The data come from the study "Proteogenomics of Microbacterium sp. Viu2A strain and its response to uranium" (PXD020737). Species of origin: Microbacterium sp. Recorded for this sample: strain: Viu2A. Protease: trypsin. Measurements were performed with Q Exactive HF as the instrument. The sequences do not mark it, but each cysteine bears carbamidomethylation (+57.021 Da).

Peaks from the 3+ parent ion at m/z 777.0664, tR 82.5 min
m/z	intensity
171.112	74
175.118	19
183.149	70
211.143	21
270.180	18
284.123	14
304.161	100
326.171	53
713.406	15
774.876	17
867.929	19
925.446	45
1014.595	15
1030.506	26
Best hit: AVVPLDSVFPQGVTSEQRDER 0.90
Molecular formula: C100H161N29O35 | Explained intensity: 91% | Bonds covered: 7 of 20 | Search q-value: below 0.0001 | Order not shown by the fragments: A1-V2, P4-L5, S7-V8, F9-D19
Fragment annotation: 175.118 is y1+ | 304.161 is y2+ | 774.876 is y13++ | 867.929 is y15++ | 925.446 is y16++ | 1030.506 is y18++ | 171.112 is b2+ | 270.180 is b3+ | 183.149 is int. PL-CO | 211.143 is int. PL | 326.171 is int. PLD